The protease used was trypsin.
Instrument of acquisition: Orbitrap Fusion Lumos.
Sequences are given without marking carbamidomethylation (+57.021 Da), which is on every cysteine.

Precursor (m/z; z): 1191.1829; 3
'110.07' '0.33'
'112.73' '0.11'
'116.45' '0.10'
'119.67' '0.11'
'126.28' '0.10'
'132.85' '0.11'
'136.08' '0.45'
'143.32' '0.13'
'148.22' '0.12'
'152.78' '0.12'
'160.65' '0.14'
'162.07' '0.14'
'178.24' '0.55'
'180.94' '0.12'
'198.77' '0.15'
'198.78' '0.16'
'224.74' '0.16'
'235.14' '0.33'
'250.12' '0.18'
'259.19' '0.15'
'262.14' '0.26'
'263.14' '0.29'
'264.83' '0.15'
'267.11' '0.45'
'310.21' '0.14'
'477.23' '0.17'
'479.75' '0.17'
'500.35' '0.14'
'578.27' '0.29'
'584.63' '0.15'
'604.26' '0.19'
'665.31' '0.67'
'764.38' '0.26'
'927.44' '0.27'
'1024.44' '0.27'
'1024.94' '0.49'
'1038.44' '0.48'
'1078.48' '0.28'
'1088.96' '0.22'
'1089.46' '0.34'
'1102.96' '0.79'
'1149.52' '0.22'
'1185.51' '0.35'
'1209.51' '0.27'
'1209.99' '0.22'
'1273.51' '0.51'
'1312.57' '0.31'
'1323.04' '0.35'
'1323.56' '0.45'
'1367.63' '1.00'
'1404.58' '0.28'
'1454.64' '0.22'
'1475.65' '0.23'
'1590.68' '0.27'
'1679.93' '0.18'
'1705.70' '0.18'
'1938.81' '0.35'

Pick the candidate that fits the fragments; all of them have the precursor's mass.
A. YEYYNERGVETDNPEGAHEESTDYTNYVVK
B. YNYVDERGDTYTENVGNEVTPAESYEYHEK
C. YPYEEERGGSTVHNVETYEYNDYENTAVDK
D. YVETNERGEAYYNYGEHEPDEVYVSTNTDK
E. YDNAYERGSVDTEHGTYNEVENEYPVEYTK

Chosen: D (YVETNERGEAYYNYGEHEPDEVYVSTNTDK). The number of matched b and y ions is 1 for A, 0 for B, 2 for C, 19 for D and 0 for E.

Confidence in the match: firm
Identified fragments: 110.07 [imm H], 136.08 [imm Y], 235.14 [a2], 262.14 [y2], 263.14 [b2], 267.11 [internal EH], 477.23 [y4], 578.27 [y5], 604.26 [internal PDEVY], 665.31 [y6], 764.38 [y7], 927.44 [y8], 1038.44 [b17^2], 1078.48 [b9], 1102.96 [b18^2], 1149.52 [b10], 1185.51 [parent-NH3^3], 1273.51 [b21^2], 1312.57 [b11], 1323.04 [b22^2], 1367.63 [y12], 1404.58 [b23^2], 1475.65 [b12], 1590.68 [y27^2], 1938.81 [b16]